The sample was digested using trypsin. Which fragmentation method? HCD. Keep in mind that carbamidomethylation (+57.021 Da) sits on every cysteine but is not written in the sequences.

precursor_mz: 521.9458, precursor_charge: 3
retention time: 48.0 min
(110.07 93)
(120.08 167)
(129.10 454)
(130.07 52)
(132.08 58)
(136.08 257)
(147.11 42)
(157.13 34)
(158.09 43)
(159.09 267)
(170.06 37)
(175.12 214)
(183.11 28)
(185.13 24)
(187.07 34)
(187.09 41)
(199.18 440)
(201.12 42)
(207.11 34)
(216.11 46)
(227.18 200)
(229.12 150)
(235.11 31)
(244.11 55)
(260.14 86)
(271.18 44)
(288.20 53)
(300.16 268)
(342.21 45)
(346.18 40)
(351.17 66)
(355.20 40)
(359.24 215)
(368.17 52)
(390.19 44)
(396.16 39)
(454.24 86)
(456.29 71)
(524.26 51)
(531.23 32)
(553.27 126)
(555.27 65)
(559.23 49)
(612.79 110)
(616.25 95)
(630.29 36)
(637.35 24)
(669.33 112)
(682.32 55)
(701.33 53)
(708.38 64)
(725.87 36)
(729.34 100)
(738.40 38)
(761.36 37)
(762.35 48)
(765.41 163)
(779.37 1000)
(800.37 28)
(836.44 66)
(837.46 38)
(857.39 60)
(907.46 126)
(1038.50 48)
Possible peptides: {"LLLDAMKPEGSSFR": 0.99}
PTMs: none
Chemical formula: C69H114N18O21S
Calculated mass: 1562.8127 Da
Share of listed intensity explained: 55%
Neutral mass: 1562.816 Da
What each peak is: 120.08 (imm. F) | 158.09 (y1-NH3) | 175.12 (y1) | 187.07 (internal-DA) | 199.18 (a2) | 201.12 (internal-LD-CO) | 207.11 (internal-SF-CO) | 227.18 (b2) | 229.12 (internal-LD) | 235.11 (internal-SF) | 260.14 (internal-MK) | 300.16 (internal-LDA) | 355.20 (internal-KPE) | 390.19 (y7^2) | 454.24 (y8^2) | 553.27 (y5) | 555.27 (y10^2) | 612.79 (y11^2) | 669.33 (y12^2) | 682.32 (y6) | 725.87 (y13^2) | 761.36 (y7-H2O) | 762.35 (y7-NH3) | 779.37 (y7) | 907.46 (y8) | 1038.50 (y9)